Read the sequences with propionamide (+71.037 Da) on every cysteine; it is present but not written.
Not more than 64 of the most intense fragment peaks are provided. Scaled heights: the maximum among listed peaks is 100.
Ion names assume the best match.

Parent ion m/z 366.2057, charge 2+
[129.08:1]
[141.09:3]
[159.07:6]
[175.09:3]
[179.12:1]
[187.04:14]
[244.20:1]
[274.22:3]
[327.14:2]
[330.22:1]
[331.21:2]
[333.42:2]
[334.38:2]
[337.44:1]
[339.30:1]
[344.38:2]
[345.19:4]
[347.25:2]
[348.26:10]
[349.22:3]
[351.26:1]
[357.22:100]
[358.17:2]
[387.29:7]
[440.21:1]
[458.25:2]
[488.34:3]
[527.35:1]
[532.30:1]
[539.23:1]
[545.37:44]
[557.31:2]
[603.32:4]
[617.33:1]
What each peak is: {"y1": 175.09, "y2": 274.22, "y3": 387.29, "y4": 488.34, "y5": 545.37, "b2": 187.04, "b4": 345.19, "b6": 557.31, "b4-H2O": 327.14, "a2": 159.07, "p-H2O 2+": 357.22}
What it could be:
  GEGTLVR, firm
Modifications: none
Elemental formula: C30H54N10O11
Mass error: -0.7 ppm
Backbone bonds with an ion: 5 of 6
Source protein: Large ribosomal subunit assembly factor BipA (bipA, Q185Q6)
Residues: 462-468
Species: Clostridioides difficile
Order not shown by the fragments: G1-E2

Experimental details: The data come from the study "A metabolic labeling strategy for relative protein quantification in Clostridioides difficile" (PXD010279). Sample: Clostridioides difficile 630. Experimental condition: strain: 630Δerm; material: cells; extract: cytosolic protein fraction; medium: brain heart infusion (BHI) complex medium; time: late exponential phase; internal standard: 15N-labelled cells grown on 15N-CDCM. Protease: trypsin. The peptide ions were fragmented by CID; the mass spectrometer was LTQ Orbitrap Velos. Fragment m/z values are accurate only to about 0.5.